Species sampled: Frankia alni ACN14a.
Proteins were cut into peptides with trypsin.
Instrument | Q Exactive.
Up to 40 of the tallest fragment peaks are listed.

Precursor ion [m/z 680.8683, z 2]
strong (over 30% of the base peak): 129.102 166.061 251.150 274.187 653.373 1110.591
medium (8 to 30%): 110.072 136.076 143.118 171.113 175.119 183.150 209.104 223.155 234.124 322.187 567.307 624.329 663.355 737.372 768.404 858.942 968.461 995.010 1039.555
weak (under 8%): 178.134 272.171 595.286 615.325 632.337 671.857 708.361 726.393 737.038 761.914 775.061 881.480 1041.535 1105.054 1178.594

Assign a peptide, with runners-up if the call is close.
LHAGTIDPNGLPR
ID confidence: confident, 99%

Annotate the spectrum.
175.119 y1
272.171 y2
653.373 y6
768.404 y7
881.480 y8
1039.555 y10
1110.591 y11
624.329 y12++
251.150 b2
322.187 b3
708.361 b7
615.325 y12-H2O++
223.155 a2
143.118 GL-CO internal
171.113 GL internal
209.104 HA internal
110.072 immonium H

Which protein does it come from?
Riboflavin synthase (ribC, Q0RF93), residues 228 to 240.

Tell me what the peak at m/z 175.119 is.
Ion y1 is the peak at m/z 175.119: the last residue (R), charge 1+.